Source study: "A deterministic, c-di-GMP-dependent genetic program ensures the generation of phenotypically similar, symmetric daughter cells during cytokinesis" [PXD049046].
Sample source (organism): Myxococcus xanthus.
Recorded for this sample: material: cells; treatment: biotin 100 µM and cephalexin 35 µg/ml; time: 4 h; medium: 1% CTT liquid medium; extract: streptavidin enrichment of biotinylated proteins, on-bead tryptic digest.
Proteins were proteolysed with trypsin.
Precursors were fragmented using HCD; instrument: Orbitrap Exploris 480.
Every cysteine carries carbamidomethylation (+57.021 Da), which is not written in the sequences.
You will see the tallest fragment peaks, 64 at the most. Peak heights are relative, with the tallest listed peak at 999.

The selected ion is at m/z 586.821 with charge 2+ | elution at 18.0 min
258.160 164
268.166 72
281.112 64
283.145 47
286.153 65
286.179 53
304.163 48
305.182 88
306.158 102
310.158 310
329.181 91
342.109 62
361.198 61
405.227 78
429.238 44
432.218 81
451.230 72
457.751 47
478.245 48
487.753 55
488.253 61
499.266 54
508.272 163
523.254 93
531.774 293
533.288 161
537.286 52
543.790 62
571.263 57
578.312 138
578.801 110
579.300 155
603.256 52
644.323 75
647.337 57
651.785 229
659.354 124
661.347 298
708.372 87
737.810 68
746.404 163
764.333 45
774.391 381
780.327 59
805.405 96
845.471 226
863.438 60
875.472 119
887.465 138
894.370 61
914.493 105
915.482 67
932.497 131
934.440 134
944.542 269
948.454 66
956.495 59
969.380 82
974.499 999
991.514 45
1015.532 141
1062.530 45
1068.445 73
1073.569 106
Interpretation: VVSIDK[Biotin]TGK
Estimated confidence: very likely, 85%
Could also be: none
Modified residues: biotinylation on K6 | Bond coverage: 6 of 8 | Protein's organism: Myxococcus xanthus | Order taken from the database: T7-K9
Peak identities:
268.166  b3-H2O
286.179  b3
305.182  y3
487.753  y7²⁺
488.253  y7²⁺ iso1
537.286  y8²⁺
578.312  prec-NH3²⁺
659.354  y4
774.391  y5
887.465  y6
956.495  y7-H2O
974.499  y7
1073.569  y8